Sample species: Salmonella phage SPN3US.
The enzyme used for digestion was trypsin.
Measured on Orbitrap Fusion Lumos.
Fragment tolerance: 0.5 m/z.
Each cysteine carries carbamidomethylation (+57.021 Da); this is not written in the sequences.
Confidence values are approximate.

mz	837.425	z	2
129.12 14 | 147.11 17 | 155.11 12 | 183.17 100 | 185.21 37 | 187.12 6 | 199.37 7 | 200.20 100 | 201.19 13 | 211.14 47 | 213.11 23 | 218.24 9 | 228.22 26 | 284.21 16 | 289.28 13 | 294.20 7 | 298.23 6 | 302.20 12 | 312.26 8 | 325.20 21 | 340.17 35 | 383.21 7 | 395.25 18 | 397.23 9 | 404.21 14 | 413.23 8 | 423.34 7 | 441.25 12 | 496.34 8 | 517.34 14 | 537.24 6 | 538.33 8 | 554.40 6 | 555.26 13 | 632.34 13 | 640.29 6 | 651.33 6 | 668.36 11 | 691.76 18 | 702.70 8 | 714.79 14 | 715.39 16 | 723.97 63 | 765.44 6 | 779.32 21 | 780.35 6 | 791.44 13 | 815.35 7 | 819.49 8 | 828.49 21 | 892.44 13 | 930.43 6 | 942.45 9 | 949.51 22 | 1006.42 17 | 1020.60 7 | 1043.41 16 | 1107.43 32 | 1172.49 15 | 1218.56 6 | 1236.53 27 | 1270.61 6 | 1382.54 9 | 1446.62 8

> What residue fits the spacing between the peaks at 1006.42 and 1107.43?
A gap of 101.01 fits threonine (T), residue mass 101.05.

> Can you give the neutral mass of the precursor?
Multiplying (m/z − 1.00728) by 2 gives a neutral mass of 1672.835 Da.

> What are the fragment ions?
147.11 y1+; 218.24 y2+; 289.28 y3+; 404.21 y4+; 517.34 y5+; 632.34 y6+; 779.32 y7+; 892.44 y8+; 1006.42 y9+; 1107.43 y10+; 554.40 y10++; 1236.53 y11+; 1446.62 y13+; 723.97 y13++; 228.22 b2+; 325.20 b3+; 668.36 b6+; 1270.61 b11+; 129.12 y1-H2O+; 1218.56 y11-H2O+; 714.79 y13-H2O++; 211.14 b2-NH3+; 651.33 b6-NH3+; 765.44 b7-NH3+; 200.20 a2+; 640.29 a6+; 828.49 p-H2O++

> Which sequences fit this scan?
NLPIETNIM[+15.9949]DLDAAK (99%)

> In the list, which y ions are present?
y1, y2, y3, y4, y5, y6, y7, y8, y9, y10, y11 and y13.

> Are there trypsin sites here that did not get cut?
It has none.

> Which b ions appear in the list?
b2, b3, b6 and b11.

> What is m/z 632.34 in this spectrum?
It is y6+ at m/z 632.34: the last 6 residues (DLDAAK), charge 1+.